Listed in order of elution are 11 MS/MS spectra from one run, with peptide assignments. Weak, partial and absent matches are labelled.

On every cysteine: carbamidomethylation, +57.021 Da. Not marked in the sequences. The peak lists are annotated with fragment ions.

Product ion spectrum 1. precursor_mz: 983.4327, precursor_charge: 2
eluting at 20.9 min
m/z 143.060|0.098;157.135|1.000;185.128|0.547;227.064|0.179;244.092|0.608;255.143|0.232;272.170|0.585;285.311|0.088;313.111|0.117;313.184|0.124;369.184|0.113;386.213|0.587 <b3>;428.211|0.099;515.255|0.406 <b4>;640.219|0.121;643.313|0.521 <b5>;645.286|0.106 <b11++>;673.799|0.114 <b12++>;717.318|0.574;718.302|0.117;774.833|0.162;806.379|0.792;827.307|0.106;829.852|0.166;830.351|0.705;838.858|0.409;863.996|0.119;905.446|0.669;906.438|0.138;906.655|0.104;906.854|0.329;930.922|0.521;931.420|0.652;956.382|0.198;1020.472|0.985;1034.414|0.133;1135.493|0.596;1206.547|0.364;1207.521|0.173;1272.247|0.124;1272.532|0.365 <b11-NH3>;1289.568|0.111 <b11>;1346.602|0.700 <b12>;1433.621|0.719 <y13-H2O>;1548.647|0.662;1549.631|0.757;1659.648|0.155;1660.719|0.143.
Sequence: AWKEQDDDSLTGMNEAR (75%)

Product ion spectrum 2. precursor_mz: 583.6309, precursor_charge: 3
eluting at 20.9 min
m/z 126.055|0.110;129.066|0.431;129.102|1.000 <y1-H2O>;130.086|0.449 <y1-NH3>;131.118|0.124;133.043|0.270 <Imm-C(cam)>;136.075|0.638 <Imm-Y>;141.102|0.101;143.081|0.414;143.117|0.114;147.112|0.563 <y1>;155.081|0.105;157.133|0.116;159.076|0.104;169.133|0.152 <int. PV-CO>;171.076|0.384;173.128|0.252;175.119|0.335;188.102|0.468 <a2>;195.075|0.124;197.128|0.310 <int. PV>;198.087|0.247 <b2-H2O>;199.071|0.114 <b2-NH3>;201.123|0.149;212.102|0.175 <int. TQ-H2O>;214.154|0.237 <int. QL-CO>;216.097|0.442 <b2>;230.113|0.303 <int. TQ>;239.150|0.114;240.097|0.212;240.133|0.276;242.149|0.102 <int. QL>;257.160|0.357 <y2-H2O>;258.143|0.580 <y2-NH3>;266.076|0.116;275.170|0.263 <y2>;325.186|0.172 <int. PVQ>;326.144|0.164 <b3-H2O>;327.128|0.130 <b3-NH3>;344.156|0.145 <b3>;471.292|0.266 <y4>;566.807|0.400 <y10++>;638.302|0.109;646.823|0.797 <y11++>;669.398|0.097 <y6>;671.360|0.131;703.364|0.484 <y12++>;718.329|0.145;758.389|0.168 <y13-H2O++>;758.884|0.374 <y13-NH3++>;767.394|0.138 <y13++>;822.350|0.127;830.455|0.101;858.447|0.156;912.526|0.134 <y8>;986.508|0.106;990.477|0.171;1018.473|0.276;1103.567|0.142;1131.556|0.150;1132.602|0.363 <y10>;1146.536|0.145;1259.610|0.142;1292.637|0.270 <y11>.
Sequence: NTQLCGYSRPTPVQK (99%)
Mods: only the fixed ones; Monoisotopic mass: 1747.8676 Da; Precursor error: +1.9 ppm; Explained intensity: 66%; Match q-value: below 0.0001; Residues the ladder does not order: N1-T2, G6-Y7, S8-R9, P10-T11, P12-V13

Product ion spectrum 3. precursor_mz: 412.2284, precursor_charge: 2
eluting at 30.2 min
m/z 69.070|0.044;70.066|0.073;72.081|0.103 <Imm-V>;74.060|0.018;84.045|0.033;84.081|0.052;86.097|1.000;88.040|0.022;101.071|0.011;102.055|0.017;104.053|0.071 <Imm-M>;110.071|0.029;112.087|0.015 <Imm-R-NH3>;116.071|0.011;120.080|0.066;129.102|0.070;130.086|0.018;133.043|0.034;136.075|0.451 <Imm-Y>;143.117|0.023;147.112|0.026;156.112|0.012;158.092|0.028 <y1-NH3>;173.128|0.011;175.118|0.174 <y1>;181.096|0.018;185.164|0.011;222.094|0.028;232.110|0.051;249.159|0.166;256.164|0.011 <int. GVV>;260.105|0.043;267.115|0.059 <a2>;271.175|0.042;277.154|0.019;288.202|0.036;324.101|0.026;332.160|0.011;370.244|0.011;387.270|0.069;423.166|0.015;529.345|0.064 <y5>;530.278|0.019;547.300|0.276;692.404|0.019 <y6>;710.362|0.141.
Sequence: MYGVVVR (98%)
Mods: none; Monoisotopic mass: 822.4422 Da; Precursor error: +0.1 ppm; Explained intensity: 28%; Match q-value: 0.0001; Residues the ladder does not order: G3-V6

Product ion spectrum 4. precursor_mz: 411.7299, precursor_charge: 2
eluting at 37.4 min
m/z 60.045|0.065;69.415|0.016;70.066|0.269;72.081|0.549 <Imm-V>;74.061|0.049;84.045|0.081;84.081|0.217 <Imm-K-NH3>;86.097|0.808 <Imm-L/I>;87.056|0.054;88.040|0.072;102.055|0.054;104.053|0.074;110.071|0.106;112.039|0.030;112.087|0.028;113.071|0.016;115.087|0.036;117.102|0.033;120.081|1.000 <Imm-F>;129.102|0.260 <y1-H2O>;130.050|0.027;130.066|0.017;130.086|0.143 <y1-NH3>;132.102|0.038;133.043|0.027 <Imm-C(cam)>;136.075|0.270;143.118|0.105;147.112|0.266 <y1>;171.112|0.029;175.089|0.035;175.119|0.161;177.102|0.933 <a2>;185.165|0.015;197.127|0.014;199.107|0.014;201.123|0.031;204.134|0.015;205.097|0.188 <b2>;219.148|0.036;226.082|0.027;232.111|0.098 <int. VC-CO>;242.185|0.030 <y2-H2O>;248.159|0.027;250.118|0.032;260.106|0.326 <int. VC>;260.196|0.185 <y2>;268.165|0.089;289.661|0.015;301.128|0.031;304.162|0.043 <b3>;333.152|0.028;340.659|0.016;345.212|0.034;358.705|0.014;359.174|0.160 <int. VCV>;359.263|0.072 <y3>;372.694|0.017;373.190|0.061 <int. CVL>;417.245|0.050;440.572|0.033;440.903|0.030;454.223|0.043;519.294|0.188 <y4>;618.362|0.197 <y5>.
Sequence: GFVCVLK (98%)
Mods: only the fixed ones; Monoisotopic mass: 821.4469 Da; Precursor error: -2.1 ppm; Explained intensity: 72%; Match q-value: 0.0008; Residues the ladder does not order: G1-F2

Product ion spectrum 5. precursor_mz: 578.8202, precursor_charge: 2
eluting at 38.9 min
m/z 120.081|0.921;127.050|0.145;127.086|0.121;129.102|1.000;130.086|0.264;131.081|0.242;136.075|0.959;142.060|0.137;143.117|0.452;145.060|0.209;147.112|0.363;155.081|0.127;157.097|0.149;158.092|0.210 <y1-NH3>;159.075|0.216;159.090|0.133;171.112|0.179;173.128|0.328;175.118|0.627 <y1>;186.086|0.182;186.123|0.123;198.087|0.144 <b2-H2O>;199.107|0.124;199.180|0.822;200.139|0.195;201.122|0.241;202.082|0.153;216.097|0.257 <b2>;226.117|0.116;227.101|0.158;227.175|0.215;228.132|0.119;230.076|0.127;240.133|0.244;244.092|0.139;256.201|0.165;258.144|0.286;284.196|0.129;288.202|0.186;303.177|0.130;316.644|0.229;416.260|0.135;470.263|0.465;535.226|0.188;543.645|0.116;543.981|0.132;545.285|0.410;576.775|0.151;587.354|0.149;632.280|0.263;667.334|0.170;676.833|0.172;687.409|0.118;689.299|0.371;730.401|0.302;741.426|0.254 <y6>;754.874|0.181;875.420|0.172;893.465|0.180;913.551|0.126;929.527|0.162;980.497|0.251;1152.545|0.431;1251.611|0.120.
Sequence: QSLSPELLNR (90%)
Mods: none; Monoisotopic mass: 1155.6248 Da; Precursor error: +0.9 ppm; Explained intensity: 9%; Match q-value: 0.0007; Residues the ladder does not order: Q1-S2, L3-S4, P5-N9

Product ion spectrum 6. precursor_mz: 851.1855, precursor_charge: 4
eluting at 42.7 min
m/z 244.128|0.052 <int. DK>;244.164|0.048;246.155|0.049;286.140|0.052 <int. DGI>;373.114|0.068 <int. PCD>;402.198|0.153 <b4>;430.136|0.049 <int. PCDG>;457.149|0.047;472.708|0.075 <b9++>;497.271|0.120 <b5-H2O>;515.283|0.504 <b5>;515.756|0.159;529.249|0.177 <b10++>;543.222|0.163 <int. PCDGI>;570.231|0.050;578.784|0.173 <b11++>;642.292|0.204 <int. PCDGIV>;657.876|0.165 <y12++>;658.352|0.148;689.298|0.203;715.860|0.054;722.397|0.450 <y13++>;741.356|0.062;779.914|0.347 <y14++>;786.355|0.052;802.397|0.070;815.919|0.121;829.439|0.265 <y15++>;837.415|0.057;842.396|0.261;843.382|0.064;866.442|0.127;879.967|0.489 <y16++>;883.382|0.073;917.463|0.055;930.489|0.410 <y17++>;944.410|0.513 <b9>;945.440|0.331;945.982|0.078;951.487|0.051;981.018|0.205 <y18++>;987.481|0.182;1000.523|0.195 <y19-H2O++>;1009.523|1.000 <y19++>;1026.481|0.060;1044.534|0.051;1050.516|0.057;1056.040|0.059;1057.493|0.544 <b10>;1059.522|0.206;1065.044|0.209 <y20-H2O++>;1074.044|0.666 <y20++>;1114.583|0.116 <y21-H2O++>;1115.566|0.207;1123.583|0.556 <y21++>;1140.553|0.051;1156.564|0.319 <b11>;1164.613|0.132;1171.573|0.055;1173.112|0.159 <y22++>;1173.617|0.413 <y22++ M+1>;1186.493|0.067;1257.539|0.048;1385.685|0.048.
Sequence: TGDKIPCDGIVVEGTTTVDESSLTGEARPIRK (90%)
Mods: only the fixed ones; Monoisotopic mass: 3400.7144 Da; Precursor error: -0.4 ppm; Explained intensity: 72%; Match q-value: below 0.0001; Residues the ladder does not order: T1-K4, P6-G9, S21-K32

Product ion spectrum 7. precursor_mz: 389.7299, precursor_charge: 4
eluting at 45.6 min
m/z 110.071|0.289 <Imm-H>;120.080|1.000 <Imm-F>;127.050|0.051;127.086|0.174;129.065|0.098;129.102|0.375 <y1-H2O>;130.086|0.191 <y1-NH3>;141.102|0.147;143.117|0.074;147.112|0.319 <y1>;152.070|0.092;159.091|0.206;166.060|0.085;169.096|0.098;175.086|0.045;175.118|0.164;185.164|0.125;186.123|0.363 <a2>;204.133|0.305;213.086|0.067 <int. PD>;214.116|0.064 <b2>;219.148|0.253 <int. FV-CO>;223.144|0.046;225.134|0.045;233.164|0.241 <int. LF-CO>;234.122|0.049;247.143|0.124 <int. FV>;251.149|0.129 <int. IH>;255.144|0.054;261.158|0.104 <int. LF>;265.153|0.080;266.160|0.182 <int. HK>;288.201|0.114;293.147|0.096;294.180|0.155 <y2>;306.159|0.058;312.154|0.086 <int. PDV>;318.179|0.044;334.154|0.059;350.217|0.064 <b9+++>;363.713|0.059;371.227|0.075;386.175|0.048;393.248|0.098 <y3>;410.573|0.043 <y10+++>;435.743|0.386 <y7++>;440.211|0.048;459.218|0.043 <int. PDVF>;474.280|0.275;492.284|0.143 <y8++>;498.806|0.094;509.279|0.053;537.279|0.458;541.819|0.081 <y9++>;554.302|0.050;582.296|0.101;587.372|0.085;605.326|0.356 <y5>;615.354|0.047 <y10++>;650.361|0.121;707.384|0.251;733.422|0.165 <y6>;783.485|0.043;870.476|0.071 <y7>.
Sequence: NVLFVIHKPDVFK (99%)
Mods: none; Monoisotopic mass: 1554.8922 Da; Precursor error: -1.1 ppm; Explained intensity: 57%; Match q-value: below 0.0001; Residues the ladder does not order: N1-V2

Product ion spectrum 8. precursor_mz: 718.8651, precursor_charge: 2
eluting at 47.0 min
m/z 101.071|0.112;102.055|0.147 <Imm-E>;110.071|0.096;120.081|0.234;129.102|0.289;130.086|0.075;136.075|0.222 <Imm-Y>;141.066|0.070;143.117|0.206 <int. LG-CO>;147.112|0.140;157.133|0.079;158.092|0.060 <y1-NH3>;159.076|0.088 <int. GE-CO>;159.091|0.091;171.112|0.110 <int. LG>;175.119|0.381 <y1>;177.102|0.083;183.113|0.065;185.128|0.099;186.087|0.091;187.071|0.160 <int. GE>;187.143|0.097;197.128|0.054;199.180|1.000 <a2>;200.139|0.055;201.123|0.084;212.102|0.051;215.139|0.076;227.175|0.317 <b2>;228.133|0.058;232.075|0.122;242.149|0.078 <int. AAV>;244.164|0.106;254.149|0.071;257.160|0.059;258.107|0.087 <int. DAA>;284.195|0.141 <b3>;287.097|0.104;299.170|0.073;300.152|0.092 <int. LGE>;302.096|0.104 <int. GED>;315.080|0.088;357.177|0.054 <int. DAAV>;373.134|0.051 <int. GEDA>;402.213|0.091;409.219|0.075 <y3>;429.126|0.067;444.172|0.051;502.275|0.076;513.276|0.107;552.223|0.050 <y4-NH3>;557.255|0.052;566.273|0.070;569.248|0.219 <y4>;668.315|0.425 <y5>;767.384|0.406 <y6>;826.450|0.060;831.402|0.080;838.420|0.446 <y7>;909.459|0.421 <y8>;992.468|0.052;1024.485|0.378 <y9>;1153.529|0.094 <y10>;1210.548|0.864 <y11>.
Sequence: LLGEDAAVVCYAR (99%)
Mods: only the fixed ones; Monoisotopic mass: 1435.7129 Da; Precursor error: +1.9 ppm; Explained intensity: 67%; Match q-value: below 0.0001; Residues the ladder does not order: Y11-A12

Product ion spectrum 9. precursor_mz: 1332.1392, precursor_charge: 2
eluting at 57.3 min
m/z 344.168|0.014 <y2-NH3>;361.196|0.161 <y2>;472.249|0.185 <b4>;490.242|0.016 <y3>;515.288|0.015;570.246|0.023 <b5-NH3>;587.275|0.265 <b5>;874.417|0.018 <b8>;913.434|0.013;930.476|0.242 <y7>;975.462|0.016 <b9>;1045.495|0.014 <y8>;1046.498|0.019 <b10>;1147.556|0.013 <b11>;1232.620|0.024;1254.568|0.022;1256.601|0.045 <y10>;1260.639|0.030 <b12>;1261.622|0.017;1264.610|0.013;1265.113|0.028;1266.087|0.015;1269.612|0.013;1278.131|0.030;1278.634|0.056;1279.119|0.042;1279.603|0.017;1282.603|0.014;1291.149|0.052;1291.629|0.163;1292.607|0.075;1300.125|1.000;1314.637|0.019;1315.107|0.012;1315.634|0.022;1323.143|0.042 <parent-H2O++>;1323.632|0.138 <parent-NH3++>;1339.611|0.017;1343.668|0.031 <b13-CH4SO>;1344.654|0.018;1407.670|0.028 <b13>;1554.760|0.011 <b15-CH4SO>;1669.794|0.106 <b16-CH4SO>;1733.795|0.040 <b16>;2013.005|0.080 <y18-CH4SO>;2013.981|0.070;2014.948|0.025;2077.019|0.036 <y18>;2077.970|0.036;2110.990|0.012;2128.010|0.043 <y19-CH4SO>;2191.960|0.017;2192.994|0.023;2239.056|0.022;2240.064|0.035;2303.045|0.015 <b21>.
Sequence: RLSDDSSLTATLM(ox)PNDNLNVEWR (99%)
Mods: oxidation on M13; Monoisotopic mass: 2662.2657 Da; Precursor error: -0.7 ppm; Explained intensity: 46%; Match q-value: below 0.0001; Residues the ladder does not order: R1-D4, S6-L8, P14-N15, N17-V20, W22-R23

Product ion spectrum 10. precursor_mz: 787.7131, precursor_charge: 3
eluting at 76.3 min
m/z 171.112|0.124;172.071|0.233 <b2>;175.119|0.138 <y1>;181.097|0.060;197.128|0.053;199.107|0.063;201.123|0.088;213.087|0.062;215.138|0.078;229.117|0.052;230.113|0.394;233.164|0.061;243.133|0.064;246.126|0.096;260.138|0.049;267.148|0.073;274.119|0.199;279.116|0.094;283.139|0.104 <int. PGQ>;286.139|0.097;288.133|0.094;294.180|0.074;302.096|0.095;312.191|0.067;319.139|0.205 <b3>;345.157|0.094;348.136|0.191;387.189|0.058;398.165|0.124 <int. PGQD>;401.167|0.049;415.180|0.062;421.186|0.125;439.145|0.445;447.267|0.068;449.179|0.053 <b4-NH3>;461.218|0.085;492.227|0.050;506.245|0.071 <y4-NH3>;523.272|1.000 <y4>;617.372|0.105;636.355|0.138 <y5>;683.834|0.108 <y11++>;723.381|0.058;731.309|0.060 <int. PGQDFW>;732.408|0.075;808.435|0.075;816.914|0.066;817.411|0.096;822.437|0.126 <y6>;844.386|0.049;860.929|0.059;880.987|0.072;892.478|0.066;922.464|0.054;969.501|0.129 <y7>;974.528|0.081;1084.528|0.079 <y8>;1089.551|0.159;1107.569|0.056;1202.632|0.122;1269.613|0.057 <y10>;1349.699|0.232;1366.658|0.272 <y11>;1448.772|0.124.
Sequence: GNFFLTWEPGQDFWIPHNR (99%)
Mods: none; Monoisotopic mass: 2360.1127 Da; Precursor error: +2.0 ppm; Explained intensity: 38%; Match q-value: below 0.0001; Residues the ladder does not order: G1-N2, F4-E8, G10-Q11, P16-N18
Looks chimeric with: VADDLSPTIVFIDEIDAVGSKR, charge 3, m/z 787.42; its peaks: b2 171.112; b3 286.139; b4 401.167; y4 447.267; y6 617.372; y9 974.528; y10 1089.551; y11 1202.632; y12 1349.699; y13 1448.772

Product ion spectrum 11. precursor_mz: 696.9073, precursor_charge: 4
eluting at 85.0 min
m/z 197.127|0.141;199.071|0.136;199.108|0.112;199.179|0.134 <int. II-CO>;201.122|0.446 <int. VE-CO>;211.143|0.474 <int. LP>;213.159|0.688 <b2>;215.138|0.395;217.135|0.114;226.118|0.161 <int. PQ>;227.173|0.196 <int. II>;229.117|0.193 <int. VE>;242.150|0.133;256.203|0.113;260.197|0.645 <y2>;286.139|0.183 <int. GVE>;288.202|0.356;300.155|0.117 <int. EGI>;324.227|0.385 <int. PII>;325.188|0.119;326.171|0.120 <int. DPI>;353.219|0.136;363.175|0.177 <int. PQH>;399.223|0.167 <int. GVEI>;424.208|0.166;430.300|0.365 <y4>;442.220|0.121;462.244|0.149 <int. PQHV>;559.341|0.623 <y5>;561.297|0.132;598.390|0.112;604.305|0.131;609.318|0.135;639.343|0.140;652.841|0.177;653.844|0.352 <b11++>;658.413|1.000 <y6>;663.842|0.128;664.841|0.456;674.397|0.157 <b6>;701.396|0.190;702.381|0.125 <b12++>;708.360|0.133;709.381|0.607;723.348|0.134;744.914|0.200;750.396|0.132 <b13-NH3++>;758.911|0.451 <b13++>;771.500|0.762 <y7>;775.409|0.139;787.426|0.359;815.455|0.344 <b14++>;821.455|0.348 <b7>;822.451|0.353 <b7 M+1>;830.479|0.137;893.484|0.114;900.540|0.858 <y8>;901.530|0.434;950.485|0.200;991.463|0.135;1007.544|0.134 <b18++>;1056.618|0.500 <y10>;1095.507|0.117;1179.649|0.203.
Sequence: VLPQHVFNQKDPIIVGVEIVEGILK (99%)
Mods: none; Monoisotopic mass: 2783.5949 Da; Precursor error: +1.9 ppm; Explained intensity: 62%; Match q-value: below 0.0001; Residues the ladder does not order: V1-L2, P3-V6, N8-D11, G16-V17, G22-I23, L24-K25

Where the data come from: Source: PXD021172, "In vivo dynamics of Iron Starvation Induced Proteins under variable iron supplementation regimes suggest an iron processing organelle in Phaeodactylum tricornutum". The sample derives from Phaeodactylum tricornutum. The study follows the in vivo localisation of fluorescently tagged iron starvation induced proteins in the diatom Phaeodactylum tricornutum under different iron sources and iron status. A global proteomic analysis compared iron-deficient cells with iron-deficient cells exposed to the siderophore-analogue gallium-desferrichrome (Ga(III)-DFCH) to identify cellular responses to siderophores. Experimental condition: material: cells. Protein cleavage by trypsin. Spectra were acquired on Q Exactive Plus.